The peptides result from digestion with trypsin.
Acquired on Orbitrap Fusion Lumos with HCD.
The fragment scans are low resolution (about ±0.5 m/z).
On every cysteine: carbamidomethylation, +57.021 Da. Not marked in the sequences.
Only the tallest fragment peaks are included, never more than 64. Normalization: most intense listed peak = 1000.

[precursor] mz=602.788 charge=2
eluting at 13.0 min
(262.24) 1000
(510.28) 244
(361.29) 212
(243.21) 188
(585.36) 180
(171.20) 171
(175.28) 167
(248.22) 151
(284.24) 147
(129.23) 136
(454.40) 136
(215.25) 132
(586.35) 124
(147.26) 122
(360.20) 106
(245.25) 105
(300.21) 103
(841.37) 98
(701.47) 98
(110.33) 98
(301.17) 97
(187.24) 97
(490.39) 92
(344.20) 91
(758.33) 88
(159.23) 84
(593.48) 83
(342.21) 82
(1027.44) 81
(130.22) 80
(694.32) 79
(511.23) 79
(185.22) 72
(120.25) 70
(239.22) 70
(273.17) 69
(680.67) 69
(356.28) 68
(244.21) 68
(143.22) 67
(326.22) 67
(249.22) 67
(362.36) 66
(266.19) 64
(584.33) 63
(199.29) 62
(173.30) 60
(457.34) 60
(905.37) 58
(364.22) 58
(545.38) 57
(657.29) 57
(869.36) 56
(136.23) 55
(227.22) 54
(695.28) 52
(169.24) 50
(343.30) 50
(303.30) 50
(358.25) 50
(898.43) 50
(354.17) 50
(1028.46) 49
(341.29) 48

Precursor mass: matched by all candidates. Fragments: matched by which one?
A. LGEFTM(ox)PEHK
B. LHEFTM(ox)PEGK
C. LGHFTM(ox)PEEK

Candidate A, LGEFTM(ox)PEHK.

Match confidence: high
Fragment ions:
510.28 → y4
171.20 → b2
284.24 → y2
129.23 → y1-H2O
147.26 → y1
300.21 → b3
758.33 → y6
511.23 → y4 M+1
120.25 → imm F
143.22 → a2
266.19 → y2-H2O
905.37 → y7
657.29 → y5